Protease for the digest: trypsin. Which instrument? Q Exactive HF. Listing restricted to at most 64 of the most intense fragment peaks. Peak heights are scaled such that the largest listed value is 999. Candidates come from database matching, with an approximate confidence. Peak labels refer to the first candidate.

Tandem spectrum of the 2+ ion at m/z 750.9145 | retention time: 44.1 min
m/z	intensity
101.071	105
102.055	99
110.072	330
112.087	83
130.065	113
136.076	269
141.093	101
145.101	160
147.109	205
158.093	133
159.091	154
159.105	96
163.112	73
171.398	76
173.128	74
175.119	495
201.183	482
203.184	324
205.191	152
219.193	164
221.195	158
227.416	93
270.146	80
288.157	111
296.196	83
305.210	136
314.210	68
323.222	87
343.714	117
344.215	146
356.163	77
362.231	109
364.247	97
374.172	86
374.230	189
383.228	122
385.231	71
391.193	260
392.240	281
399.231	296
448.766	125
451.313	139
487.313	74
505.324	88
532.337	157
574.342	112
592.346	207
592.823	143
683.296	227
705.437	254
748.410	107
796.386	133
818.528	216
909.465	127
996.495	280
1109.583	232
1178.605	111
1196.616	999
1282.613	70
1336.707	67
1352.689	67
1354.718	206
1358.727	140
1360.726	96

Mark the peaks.
175.12 [y1+], 392.24 [b1+], 996.50 [y8+], 136.08 [Y immonium], 391.19 [y3+], 705.44 [b4+], 1109.58 [y9+], 683.30 [y5+], 818.53 [b5+], 305.21 [cleaved tag], 158.09 [y1-NH3+], 796.39 [y6+], 909.47 [y7+], 574.34 [b3-H2O+], 102.06 [E immonium], 364.25 [a1+], 505.32 [b2+], 112.09 [R-NH3 immonium], 487.31 [b2-H2O+]

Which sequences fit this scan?
(itraq8)-SLSLLYESER - 99%